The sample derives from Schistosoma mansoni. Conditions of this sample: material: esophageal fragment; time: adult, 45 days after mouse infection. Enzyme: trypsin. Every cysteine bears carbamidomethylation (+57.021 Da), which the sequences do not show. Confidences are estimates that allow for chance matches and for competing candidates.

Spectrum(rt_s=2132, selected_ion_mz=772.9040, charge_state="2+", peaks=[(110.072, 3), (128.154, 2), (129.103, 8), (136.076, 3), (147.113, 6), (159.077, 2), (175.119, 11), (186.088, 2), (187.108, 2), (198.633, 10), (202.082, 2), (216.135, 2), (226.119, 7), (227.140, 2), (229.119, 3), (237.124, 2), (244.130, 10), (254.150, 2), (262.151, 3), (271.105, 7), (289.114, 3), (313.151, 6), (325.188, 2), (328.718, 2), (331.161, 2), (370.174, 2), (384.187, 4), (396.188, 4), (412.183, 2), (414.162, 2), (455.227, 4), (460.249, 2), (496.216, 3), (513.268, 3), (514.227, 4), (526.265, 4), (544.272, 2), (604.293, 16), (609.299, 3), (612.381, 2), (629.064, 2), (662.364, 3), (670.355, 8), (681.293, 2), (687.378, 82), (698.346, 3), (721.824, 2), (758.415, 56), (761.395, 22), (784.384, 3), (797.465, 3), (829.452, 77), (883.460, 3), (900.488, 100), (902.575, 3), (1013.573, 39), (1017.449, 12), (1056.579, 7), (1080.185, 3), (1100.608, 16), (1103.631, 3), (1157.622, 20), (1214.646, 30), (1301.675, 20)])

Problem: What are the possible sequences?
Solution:
#1 SGVSGGSLAAAPSTAGVR - 0.99

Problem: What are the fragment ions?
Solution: y1 (175.12), int VS (187.11), int SGG (202.08), a3 (216.14), b3-H2O (226.12), b3 (244.13), int SGGS (289.11), b4-H2O (313.15), b4 (331.16), b5-H2O (370.17), int PSTAGV (513.27), b7-H2O (514.23), y7-NH3 (670.36), y7 (687.38), b9-H2O (698.35), y8 (758.42), y9 (829.45), y10-NH3 (883.46), y10 (900.49), y11 (1013.57), y12 (1100.61), y13 (1157.62), y14 (1214.65), y15 (1301.68)

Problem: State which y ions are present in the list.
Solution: y1, y7, y8, y9, y10, y11, y12, y13, y14 and y15.

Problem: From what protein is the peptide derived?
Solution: Putative histone h1/h5 (G4V6K8), residues 4 to 21.